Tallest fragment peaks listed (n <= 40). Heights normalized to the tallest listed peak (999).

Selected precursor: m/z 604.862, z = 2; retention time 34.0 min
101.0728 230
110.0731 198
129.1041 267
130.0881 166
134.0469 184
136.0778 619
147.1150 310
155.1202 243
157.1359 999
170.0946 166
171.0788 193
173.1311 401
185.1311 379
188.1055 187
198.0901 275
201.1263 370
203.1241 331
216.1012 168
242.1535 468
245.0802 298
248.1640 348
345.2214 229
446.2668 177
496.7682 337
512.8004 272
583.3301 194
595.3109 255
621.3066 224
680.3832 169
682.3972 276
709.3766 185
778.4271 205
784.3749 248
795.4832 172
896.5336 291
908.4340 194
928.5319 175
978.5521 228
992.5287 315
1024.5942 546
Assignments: y1 +K (147.1150), y2 +T (248.1640), y3 +P (345.2214), y4 +T (446.2668), y5 +H (583.3301), y6 +V (682.3972), y7 +I (795.4832), y8 +T (896.5336), y10 +GA (1024.5942), y10 2+ (512.8004), b2 +AL (185.1311), b3 +G (242.1535), y1-H2O (129.1041), y1-NH3 (130.0881), a2 (157.1359), immonium H (110.0731)
Candidates, best first: {"ALGATIVHTPTK": "99%"}
Mods: none | Bond coverage: 10 of 11 | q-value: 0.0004 | Neutral mass: 1207.709 Da

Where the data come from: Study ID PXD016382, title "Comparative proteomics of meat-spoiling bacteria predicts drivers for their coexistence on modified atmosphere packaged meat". Sample conditions: material: bacterial cells; medium: meat simulation medium; time: exponential growth phase. Protease used: trypsin. Data were collected with HCD fragmentation on Q Exactive HF-X.